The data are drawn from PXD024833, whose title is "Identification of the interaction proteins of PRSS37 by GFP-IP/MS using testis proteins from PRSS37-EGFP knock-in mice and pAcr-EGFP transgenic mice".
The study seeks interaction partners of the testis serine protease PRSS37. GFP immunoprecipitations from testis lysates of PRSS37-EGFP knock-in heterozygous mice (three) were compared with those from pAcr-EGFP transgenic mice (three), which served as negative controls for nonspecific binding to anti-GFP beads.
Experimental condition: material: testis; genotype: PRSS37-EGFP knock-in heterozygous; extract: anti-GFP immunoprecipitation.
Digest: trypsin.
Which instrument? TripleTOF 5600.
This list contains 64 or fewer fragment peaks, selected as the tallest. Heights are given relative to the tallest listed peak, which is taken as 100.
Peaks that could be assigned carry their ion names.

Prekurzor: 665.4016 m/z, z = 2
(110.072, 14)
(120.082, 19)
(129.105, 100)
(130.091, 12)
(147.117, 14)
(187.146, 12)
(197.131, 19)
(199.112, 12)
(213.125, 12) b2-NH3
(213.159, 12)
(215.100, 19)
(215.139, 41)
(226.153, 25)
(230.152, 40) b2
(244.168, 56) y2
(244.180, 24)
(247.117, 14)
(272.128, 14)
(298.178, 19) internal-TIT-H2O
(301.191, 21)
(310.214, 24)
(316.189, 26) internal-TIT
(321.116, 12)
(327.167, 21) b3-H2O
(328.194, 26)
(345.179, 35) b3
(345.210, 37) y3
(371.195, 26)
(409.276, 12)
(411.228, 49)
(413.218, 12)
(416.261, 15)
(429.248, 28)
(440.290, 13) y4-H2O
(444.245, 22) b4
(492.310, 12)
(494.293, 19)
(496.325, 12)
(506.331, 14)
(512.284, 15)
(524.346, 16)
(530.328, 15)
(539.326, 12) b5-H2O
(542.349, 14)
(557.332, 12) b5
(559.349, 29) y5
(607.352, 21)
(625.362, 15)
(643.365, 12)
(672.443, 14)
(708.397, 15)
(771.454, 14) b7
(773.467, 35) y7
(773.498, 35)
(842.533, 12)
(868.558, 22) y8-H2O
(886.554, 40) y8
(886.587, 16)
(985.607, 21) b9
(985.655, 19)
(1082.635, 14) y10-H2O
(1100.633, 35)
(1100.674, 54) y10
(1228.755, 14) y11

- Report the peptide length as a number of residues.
  Length: 12 residues.

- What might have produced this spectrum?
  1) TKDVLTITLTPK	0.99

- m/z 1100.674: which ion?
  mz=1100.674; ion=y10; description=the last 10 residues (DVLTITLTPK), charge 1+

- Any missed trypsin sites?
  1 in total, after K2.

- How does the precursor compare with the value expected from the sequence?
  That is an error of -2.2 ppm, since the calculated m/z is 665.4030.

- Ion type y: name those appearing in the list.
  y2, y3, y5, y7, y8, y10 and y11.